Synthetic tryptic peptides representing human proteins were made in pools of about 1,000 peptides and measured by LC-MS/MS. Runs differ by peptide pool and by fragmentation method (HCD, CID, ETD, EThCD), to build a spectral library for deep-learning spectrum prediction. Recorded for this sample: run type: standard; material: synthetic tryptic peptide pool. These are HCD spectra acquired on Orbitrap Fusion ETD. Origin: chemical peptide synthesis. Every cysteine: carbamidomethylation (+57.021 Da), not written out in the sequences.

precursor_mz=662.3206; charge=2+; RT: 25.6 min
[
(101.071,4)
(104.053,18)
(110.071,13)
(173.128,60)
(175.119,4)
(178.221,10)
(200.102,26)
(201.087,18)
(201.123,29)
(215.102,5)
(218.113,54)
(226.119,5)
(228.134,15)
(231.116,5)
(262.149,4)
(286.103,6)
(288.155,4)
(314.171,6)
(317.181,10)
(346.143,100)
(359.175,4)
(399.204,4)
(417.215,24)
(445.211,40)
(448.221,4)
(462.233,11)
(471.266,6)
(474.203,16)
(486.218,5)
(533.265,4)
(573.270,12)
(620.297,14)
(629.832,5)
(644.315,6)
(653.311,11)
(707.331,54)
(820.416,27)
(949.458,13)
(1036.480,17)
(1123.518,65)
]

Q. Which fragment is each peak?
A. 175.119 y1 +R, 262.149 y2 +S, 462.233 y4 +AE, 533.265 y5 +A, 620.297 y6 +S, 707.331 y7 +S, 820.416 y8 +I, 949.458 y9 +E, 1036.480 y10 +S, 1123.518 y11 +S, 201.123 b2 +TV, 288.155 b3 +S, 486.218 b5-H2O, 173.128 a2, 653.311 precursor-H2O²⁺, 201.087 int AE

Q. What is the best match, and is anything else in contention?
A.
1. TVSSEISSAAESR, 99%